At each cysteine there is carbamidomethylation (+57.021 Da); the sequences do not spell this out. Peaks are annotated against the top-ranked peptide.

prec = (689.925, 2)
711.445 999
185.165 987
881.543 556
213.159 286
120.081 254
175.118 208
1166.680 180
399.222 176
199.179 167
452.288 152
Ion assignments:
y1 +R	175.12
y6	711.45
y8 +AV	881.54
y11 +ADV	1166.68
b2 +LV	213.16
b4 +AD	399.22
a2	185.17
Best hit: LVADVAVPLVNIR
Est. probability: 90%
Lower-ranked matches: none
Modified residues: none
Calculated monoisotopic mass: 1377.8344 Da
Backbone bonds with an ion: 5 of 12

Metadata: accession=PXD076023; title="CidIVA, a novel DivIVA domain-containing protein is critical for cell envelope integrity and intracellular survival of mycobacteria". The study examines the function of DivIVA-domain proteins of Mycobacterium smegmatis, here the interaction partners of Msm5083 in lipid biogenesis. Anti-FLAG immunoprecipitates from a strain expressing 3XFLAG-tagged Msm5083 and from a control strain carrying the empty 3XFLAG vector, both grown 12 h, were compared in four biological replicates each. The sample was digested using trypsin. Instrument used: orbitrap. Fragmentation used: HCD.